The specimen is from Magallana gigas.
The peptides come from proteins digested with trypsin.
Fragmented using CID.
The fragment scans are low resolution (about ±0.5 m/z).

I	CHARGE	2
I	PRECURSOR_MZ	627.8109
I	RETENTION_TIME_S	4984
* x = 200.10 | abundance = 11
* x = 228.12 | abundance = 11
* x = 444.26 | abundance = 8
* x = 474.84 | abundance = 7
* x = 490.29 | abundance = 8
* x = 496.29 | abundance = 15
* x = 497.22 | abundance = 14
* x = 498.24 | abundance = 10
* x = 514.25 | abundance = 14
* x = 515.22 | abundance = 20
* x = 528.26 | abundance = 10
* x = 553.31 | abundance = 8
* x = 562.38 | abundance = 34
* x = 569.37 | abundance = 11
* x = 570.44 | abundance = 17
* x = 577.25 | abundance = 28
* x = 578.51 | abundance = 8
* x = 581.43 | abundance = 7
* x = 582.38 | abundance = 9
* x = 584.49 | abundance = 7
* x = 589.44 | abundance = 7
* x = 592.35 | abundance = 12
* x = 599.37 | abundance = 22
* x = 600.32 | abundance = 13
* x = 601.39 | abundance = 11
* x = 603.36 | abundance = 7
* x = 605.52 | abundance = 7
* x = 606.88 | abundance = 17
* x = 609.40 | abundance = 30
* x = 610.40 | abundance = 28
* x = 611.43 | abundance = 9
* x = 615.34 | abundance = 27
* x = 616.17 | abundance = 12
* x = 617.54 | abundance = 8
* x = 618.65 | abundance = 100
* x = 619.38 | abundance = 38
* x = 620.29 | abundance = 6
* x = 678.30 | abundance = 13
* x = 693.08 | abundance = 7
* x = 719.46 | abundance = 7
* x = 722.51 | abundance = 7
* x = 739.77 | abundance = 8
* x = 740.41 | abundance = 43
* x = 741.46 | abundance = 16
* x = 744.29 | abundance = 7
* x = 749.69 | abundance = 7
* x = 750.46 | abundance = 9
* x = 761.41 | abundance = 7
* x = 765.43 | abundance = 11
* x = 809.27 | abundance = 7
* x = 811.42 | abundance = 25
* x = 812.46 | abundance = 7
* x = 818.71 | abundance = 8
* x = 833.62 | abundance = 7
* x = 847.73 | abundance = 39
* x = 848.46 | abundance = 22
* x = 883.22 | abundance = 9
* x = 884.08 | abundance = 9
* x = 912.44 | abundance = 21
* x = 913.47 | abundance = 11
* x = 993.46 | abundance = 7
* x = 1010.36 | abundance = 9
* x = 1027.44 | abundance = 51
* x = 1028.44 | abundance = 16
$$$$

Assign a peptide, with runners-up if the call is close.
- NLDTAYSMALR - 0.99

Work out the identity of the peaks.
200.10 is a2; 228.12 is b2; 444.26 is b4; 490.29 is y4; 514.25 is y9++; 515.22 is b5; 577.25 is y5; 618.65 is p-H2O++; 678.30 is b6; 740.41 is y6; 741.46 is y6 M+1; 765.43 is b7; 811.42 is y7; 812.46 is y7 M+1; 912.44 is y8; 913.47 is y8 M+1; 1027.44 is y9; 1028.44 is y9 M+1

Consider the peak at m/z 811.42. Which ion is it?
At m/z 811.42 the ion is y7, which denotes the last 7 residues (AYSMALR), charge 1+.

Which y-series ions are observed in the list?
y4, y5, y6, y7, y8 and y9.